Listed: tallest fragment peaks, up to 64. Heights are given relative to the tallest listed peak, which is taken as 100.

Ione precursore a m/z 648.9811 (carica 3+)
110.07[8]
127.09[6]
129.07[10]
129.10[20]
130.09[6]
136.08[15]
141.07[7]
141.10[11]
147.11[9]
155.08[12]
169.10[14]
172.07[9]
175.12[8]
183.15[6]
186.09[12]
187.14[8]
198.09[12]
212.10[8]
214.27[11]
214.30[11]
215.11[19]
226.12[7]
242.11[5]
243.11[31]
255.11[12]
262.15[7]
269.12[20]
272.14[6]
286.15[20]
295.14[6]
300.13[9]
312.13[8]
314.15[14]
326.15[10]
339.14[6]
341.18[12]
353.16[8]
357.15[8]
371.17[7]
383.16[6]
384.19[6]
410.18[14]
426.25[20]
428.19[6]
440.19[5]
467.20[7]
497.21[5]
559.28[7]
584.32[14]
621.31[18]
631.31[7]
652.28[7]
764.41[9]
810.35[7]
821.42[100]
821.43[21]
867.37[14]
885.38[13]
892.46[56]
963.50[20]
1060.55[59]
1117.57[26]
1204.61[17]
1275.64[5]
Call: AGGGAGGGGGAASGPAAGT[Dehydrated]PSAPGPR, probability 0.90
Mass error: +0.9 ppm; Explained intensity: 70%; From protein: Y box protein 2 (Ybx2, B2RUF0); Location: 40-65; Species: Mus musculus
Marked peaks: [(127.09, "internal GP-CO"), (129.07, "b2+"), (141.07, "internal GT[Dehydrated]"), (141.10, "internal PA-CO"), (155.08, "internal GP"), (169.10, "internal PA"), (172.07, "internal GGG"), (175.12, "y1+"), (186.09, "b3+"), (212.10, "internal AGT[Dehydrated]"), (215.11, "a4+"), (226.12, "internal GPA"), (242.11, "internal SGP"), (243.11, "b4+"), (286.15, "a5+"), (314.15, "b5+"), (341.18, "y7++"), (353.16, "b6-H2O+"), (371.17, "b6+"), (410.18, "b7-H2O+"), (426.25, "y4+"), (428.19, "b7+"), (467.20, "b8-H2O+"), (559.28, "y13++"), (584.32, "y6+"), (652.28, "b11-H2O+"), (764.41, "y8+"), (810.35, "b13-H2O+"), (821.42, "y9+"), (867.37, "b14-H2O+"), (885.38, "b14+"), (892.46, "y10+"), (963.50, "y11+"), (1060.55, "y12+"), (1117.57, "y13+"), (1204.61, "y14+"), (1275.64, "y15+")]

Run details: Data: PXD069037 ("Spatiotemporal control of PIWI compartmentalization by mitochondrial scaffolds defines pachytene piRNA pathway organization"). This sample is of Mus musculus origin. Recorded for this sample: material: testis; genotype: wild type; time: adult; extract: immunoprecipitate. The sample was digested using trypsin. The experiment used Q Exactive as its mass spectrometer. Peaks come from MaxQuant's processed lists, in which most multiply charged fragments are given as 1+.